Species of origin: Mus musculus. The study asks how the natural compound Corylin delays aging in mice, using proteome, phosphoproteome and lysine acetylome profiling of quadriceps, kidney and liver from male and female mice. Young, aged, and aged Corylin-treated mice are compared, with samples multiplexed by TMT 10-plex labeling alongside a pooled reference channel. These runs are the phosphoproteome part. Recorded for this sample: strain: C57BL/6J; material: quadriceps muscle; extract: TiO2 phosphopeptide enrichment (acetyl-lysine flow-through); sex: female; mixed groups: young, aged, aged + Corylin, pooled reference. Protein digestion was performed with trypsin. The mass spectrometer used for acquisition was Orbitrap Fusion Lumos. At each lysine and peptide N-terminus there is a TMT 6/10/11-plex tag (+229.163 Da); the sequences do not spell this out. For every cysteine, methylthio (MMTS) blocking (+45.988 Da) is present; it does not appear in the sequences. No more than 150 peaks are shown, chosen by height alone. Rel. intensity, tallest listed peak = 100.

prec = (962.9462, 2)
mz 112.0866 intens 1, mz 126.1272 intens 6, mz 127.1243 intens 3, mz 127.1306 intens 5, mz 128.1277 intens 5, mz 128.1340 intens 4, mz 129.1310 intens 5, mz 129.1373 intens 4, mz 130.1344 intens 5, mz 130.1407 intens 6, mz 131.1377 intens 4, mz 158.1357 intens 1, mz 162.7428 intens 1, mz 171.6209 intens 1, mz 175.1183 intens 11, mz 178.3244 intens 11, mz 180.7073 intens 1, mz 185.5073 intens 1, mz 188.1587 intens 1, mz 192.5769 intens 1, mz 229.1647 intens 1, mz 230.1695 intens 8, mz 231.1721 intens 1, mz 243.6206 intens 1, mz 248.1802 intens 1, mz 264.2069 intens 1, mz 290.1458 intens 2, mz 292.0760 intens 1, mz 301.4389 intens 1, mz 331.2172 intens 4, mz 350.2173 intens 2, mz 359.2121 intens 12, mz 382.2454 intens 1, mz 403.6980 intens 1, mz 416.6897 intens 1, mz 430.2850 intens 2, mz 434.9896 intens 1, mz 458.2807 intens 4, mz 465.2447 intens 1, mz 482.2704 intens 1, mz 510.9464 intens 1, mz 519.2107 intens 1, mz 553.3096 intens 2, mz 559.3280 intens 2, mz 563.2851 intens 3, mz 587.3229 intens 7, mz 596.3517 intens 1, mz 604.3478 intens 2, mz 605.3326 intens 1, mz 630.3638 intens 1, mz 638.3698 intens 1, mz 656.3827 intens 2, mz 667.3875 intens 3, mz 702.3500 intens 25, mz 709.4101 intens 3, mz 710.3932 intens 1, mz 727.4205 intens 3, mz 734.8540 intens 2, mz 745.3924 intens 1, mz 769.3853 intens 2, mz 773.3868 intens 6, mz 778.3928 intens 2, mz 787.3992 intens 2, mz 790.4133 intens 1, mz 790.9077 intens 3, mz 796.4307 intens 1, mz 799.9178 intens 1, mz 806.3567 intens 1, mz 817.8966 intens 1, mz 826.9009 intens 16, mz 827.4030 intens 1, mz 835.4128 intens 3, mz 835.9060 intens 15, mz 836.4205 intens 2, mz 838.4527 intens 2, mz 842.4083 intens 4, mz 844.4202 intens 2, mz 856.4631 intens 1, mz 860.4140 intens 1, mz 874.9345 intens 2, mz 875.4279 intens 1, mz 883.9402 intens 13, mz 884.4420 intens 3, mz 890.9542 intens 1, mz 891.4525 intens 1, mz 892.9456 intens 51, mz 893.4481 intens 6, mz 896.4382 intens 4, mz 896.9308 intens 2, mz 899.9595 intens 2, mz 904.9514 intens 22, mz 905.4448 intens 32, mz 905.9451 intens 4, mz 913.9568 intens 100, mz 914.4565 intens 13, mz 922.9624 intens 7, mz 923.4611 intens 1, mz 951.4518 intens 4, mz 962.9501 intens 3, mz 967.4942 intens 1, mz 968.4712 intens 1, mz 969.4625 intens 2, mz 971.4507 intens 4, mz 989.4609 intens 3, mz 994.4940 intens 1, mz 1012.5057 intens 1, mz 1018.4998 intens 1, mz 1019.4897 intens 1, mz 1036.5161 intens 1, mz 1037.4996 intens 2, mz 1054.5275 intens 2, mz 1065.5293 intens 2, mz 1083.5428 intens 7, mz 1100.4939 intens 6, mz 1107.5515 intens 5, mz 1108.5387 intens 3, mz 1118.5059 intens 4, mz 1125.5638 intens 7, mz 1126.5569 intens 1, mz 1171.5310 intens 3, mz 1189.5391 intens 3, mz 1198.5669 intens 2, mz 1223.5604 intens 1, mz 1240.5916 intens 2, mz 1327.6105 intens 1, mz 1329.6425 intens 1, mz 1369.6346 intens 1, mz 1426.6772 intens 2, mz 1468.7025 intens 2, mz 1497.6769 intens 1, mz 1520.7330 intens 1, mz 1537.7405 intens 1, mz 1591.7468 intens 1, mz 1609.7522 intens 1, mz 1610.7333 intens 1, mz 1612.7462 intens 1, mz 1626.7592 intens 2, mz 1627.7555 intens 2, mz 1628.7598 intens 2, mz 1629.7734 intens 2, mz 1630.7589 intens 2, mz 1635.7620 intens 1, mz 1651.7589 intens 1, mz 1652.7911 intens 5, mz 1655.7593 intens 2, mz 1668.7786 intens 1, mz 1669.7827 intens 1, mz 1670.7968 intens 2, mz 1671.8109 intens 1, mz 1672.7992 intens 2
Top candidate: EVEDAS(ph)EEAPLRDR, secure, 99%
PTMs: phosphorylation on S6
Calculated mass: 1923.8778 Da
Precursor error: +0.0 ppm
Share of listed intensity explained: 52%
Cleavages seen: 11 of 13
From protein: Sarcalumenin (Srl, Q7TQ48)
Protein's organism: Mus musculus
Neutral mass: 1923.878 Da
Specificity: one end was not made by the enzyme
Residues whose order the peaks leave open: S6-E7, L11-R12
Fragment annotation:
| m/z | ion |
|---|---|
| 112.0866 | R-17 immonium |
| 126.1272 | reporter |
| 127.1243 | reporter |
| 127.1306 | reporter |
| 128.1277 | reporter |
| 128.1340 | reporter |
| 129.1310 | reporter |
| 129.1373 | reporter |
| 130.1344 | reporter |
| 130.1407 | reporter |
| 131.1377 | reporter |
| 175.1183 | y1 |
| 230.1695 | tag ion |
| 231.1721 | tag ion isotope |
| 290.1458 | y2 |
| 331.2172 | a1 |
| 359.2121 | b1 |
| 430.2850 | a2 |
| 458.2807 | b2 |
| 482.2704 | int. PLRD |
| 559.3280 | y4 |
| 563.2851 | y10-98^2+ |
| 587.3229 | b3 |
| 638.3698 | y5-18 |
| 656.3827 | y5 |
| 702.3500 | b4 |
| 709.4101 | y6-18 |
| 710.3932 | y6-17 |
| 727.4205 | y6 |
| 734.8540 | y13-98^2+ |
| 745.3924 | a5 |
| 769.3853 | b12-98^2+ |
| 773.3868 | b5 |
| 826.9009 | b13-98^2+ |
| 827.4030 | b13-98^2+ isotope |
| 838.4527 | y7-18 |
| 842.4083 | b6-98 |
| 856.4631 | y7 |
| 913.9568 | precursor-98^2+ |
| 914.4565 | precursor-98^2+ isotope |
| 962.9501 | precursor^2+ |
| 967.4942 | y8-18 |
| 968.4712 | y8-17 |
| 971.4507 | b7-98 |
| 1054.5275 | y9-98 |
| 1100.4939 | b8-98 |
| 1125.5638 | y10-98 |
| 1171.5310 | b9-98 |
| 1240.5916 | y11-98 |
| 1369.6346 | y12-98 |
| 1468.7025 | y13-98 |
| 1652.7911 | b13-98 |